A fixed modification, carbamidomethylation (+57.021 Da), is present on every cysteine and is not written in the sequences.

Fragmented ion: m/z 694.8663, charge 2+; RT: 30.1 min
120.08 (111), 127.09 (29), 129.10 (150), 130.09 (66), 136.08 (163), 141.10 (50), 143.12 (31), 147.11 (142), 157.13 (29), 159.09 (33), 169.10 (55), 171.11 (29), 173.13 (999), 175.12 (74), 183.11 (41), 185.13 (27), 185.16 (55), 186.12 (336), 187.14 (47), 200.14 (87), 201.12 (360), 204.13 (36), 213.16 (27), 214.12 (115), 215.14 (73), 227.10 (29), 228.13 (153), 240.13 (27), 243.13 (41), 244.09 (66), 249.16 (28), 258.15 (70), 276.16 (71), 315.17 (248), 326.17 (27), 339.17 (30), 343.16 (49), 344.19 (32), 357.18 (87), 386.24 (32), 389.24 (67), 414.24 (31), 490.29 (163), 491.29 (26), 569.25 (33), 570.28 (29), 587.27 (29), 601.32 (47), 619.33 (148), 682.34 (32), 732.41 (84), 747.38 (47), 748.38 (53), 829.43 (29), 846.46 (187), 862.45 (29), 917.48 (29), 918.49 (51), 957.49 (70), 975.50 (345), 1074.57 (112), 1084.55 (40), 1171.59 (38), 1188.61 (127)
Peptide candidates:
- SLNVENIETLEK: 99%
PTMs: none
Monoisotopic mass: 1387.7195 Da
Intensity explained: 77%
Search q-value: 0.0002
Measured neutral mass: 1387.718 Da
Ions assigned:
| m/z | ion |
|---|---|
| 129.10 | y1-18 |
| 130.09 | y1-17 |
| 147.11 | y1 |
| 173.13 | a2 |
| 183.11 | b2-18 |
| 186.12 | internal NV-28 |
| 187.14 | internal TL-28 |
| 200.14 | internal LN-28 |
| 201.12 | b2 |
| 214.12 | internal NV |
| 215.14 | internal TL |
| 228.13 | internal LN |
| 243.13 | internal IE |
| 244.09 | internal EN |
| 258.15 | y2-18 |
| 276.16 | y2 |
| 315.17 | b3 |
| 339.17 | internal ENI-18 |
| 343.16 | internal NVE |
| 357.18 | internal ENI |
| 389.24 | y3 |
| 490.29 | y4 |
| 601.32 | y5-18 |
| 619.33 | y5 |
| 732.41 | y6 |
| 829.43 | y7-17 |
| 846.46 | y7 |
| 957.49 | y8-18 |
| 975.50 | y8 |
| 1074.57 | y9 |
| 1171.59 | y10-17 |
| 1188.61 | y10 |

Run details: Cleaved with trypsin. Instrument: Q Exactive HF (fragmentation by HCD).